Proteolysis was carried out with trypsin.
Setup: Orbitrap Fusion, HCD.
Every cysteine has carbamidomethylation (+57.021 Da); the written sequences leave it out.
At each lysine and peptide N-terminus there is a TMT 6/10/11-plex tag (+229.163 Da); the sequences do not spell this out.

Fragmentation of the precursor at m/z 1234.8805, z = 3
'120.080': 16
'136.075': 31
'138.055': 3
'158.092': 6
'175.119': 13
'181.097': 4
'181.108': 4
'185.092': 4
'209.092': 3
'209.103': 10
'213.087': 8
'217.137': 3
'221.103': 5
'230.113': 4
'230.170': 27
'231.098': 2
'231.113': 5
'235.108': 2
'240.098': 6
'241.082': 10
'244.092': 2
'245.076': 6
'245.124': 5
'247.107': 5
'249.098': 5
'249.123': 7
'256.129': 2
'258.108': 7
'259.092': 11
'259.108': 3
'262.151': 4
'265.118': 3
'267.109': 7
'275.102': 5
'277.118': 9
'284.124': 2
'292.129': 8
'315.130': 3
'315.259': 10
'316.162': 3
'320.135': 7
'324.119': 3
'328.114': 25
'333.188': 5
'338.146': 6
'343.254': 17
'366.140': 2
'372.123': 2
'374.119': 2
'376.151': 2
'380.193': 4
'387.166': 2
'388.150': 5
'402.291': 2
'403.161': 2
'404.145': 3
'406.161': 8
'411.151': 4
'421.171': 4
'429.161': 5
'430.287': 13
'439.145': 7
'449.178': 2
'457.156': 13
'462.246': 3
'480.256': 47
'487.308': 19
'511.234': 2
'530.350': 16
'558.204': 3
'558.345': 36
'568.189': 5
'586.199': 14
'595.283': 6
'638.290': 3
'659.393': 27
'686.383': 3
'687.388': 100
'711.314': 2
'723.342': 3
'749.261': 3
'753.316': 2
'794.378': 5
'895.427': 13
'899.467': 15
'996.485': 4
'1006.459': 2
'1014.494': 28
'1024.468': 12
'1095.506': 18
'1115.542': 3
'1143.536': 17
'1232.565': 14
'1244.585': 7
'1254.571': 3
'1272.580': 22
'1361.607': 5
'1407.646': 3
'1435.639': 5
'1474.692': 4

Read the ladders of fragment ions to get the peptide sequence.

The precursor m/z of 1234.8805 at charge 3+ translates to a neutral mass of 3701.620 Da.

Here is the y series, read from the C-terminus and starting from water plus a proton (19.018):
y1 175.119: +156.101 = R
y2 262.151: +87.032 = S
y3 333.188: +71.037 = A
y4 480.256: +147.068 = F
y5 595.283: +115.027 = D
y6 723.342: +128.059 = Q
y7 794.378: +71.036 = A
y8 895.427: +101.049 = T
y9 1024.468: +129.041 = E
y10 1095.506: +71.038 = A
y11 1232.565: +137.059 = H
y12 1361.607: +129.042 = E
y13 1474.692: +113.085 = L/I
The gap from the last y ion to the whole peptide (MH+) is 2227.93, which corresponds to a stretch of undetermined residues

b series | from N-terminus | start H+ (1.007):
b1 343.254: +342.247 = L/I with the terminal +229.16
b2 430.287: +87.033 = S
b3 487.308: +57.021 = G
b4 558.345: +71.037 = A
b5 687.388: +129.043 = E
b7 899.467: +212.079 = a gap consistent with D + P
b8 1014.494: +115.027 = D
b9 1143.536: +129.042 = E
b10 1272.580: +129.044 = E
b11 1435.639: +163.059 = Y

Between the cleavages of b 1435.639 and y 1474.692, by the precursor mass: 793.30 = a stretch of undetermined residues

The steps fix LSGAE<212.079>DEEY<793.30>LEHAETAQDFASR, where a mass stands for residues that they leave open. Leu and Ile weigh the same, so both are written L.

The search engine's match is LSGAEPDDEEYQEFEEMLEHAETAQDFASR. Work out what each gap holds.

212.079: PD, 212.080 by calculation
793.30: QEFEEM, 793.295 by calculation
The whole peptide comes to 3701.615 Da, against 3701.620 measured.

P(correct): 99%
Peak assignments:
175.119,y1
262.151,y2
333.188,y3
480.256,y4
595.283,y5
723.342,y6
794.378,y7
895.427,y8
1024.468,y9
1095.506,y10
1232.565,y11
1361.607,y12
1474.692,y13
343.254,b1
430.287,b2
487.308,b3
558.345,b4
687.388,b5
899.467,b7
1014.494,b8
1143.536,b9
1272.580,b10
1435.639,b11
158.092,y1-NH3
245.124,y2-NH3
316.162,y3-NH3
462.246,y4-H2O
1006.459,y9-H2O
996.485,b8-H2O
1254.571,b10-H2O
315.259,a1
402.291,a2
530.350,a4
659.393,a5
1115.542,a9
1244.585,a10
1407.646,a11
181.108,internal-HA-CO
185.092,internal-PD-CO
209.103,internal-HA
213.087,internal-PD
230.113,internal-QE-CO
231.098,internal-ET
240.098,internal-QE-H2O
241.082,internal-EE-H2O
244.092,internal-QD
245.076,internal-DE
249.098,internal-EH-H2O
249.123,internal-EF-CO
258.108,internal-QE
259.092,internal-EE
259.108,internal-EF-H2O
267.109,internal-EH
277.118,internal-EF
292.129,internal-YQ
315.130,internal-AQD
320.135,internal-EHA-H2O
328.114,internal-PDD
338.146,internal-EHA
374.119,internal-DEE
380.193,internal-LEH
388.150,internal-EFE-H2O
403.161,internal-EYQ-H2O
406.161,internal-EFE
421.171,internal-EYQ
457.156,internal-EPDD
511.234,internal-MLEH
586.199,internal-PDDEE
749.261,internal-PDDEEY
120.080,imm. F
136.075,imm. Y
230.170,tag ion